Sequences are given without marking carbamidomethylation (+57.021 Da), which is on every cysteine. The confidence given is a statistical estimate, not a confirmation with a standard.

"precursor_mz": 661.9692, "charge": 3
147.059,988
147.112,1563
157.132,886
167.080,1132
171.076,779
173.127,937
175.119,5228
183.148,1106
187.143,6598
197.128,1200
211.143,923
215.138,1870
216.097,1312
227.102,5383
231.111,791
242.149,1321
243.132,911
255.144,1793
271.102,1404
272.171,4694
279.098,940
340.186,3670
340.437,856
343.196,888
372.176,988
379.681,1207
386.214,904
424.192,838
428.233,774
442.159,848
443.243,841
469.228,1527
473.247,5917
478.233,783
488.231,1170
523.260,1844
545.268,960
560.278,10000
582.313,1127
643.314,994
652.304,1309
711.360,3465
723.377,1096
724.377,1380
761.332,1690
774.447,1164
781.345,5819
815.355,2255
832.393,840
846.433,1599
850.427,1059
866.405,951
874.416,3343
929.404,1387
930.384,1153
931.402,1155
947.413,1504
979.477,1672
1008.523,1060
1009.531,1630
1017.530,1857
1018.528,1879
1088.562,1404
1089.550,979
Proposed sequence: LPEIEEYYDGNTSSNPR
ID confidence: very strong
Calculated mass: 1982.8858 Da
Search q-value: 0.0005
Protein: ATP-dependent RNA helicase DDX50 (Ddx50, Q99MJ9)
Protein positions: 658-674
Neutral mass: 1982.886 Da
Identified fragments:
147.059,988 = none
147.112,1563 = none
157.132,886 = none
167.080,1132 = none
171.076,779 = none
173.127,937 = none
175.119,5228 = y1
183.148,1106 = a2
187.143,6598 = none
197.128,1200 = none
211.143,923 = b2
215.138,1870 = int EI-CO
216.097,1312 = int NT
227.102,5383 = int PE
231.111,791 = none
242.149,1321 = none
243.132,911 = int EI
255.144,1793 = y2-NH3
271.102,1404 = none
272.171,4694 = y2
279.098,940 = int YD
340.186,3670 = b3
340.437,856 = none
343.196,888 = none
372.176,988 = int EIE
379.681,1207 = none
386.214,904 = y3
424.192,838 = none
428.233,774 = none
442.159,848 = int YYD
443.243,841 = none
469.228,1527 = int PEIE
473.247,5917 = y4
478.233,783 = none
488.231,1170 = none
523.260,1844 = none
545.268,960 = none
560.278,10000 = y5
582.313,1127 = b5
643.314,994 = y6-H2O
652.304,1309 = none
711.360,3465 = b6
723.377,1096 = none
724.377,1380 = none
761.332,1690 = int PEIEEY
774.447,1164 = none
781.345,5819 = none
815.355,2255 = y8-NH3
832.393,840 = y8
846.433,1599 = none
850.427,1059 = none
866.405,951 = none
874.416,3343 = b7
929.404,1387 = y9-H2O
930.384,1153 = y9-NH3
931.402,1155 = none
947.413,1504 = y9
979.477,1672 = none
1008.523,1060 = none
1009.531,1630 = none
1017.530,1857 = none
1018.528,1879 = none
1088.562,1404 = none
1089.550,979 = none

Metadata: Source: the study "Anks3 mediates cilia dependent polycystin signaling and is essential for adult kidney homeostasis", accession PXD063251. Biological source: Mus musculus. Sample conditions: strain: Pkd1 flox/flox; Pax8rtTA; TetOCre; material: primary kidney cell culture; extract: anti-Anks3 immunoprecipitate, 75 kDa gel band. Cleavage enzyme: trypsin. Mass spectrometer: Q Exactive Plus.